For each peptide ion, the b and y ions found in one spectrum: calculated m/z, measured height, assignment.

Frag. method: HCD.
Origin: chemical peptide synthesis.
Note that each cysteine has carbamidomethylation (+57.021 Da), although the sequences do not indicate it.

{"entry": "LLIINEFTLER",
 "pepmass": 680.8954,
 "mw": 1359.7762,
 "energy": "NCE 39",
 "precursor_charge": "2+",
 "ions": [[175.119,71,"y1"],[227.175,100,"b2"],[304.162,7,"y2"],[340.259,10,"b3"],[417.246,8,"y3"],[518.293,11,"y4"],[665.362,21,"y5"],[794.404,10,"y6"],[908.447,34,"y7"],[1021.531,33,"y8"],[1134.615,19,"y9"]]}

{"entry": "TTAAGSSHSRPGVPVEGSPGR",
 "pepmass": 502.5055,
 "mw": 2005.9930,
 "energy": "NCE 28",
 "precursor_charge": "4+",
 "ions": [[165.100,3,"y3++"],[175.119,1,"y1"],[203.103,14,"b2"],[232.140,1,"y2"],[274.140,1,"b3"],[329.193,7,"y3"],[399.709,13,"y8++"],[403.871,1,"b13+++"],[416.225,3,"y4"],[436.221,1,"b14+++"],[469.244,2,"b15+++"],[473.247,19,"y5"],[506.931,1,"y15+++"],[512.258,1,"b16+++"],[526.280,1,"y11++"],[531.266,2,"b17+++"],[535.941,1,"y16+++"],[554.948,8,"y17+++"],[555.768,1,"b12++"],[560.276,1,"b18+++"],[578.627,15,"y18+++"],[602.306,100,"y19+++"],[605.302,19,"b13++"],[635.989,17,"y20+++"],[647.847,4,"y13++"],[653.829,3,"b14++"],[701.358,3,"y7"],[703.363,7,"b15++"],[716.376,3,"y14++"],[759.892,2,"y15++"],[767.884,1,"b16++"],[796.395,1,"b17++"],[798.410,3,"y8"],[803.408,2,"y16++"],[831.919,3,"y17++"]]}

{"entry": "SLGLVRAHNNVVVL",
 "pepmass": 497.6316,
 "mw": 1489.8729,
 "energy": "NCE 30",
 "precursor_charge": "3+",
 "ions": [[132.102,54,"y1"],[201.123,12,"b2"],[231.170,18,"y2"],[258.145,8,"b3"],[371.229,2,"b4"],[474.772,10,"b9++"],[531.794,89,"b10++"],[581.328,100,"b11++"],[617.375,8,"y11++"],[630.862,35,"b12++"],[645.886,3,"y12++"],[680.396,7,"b13++"],[834.494,5,"b8"],[948.537,2,"b9"]]}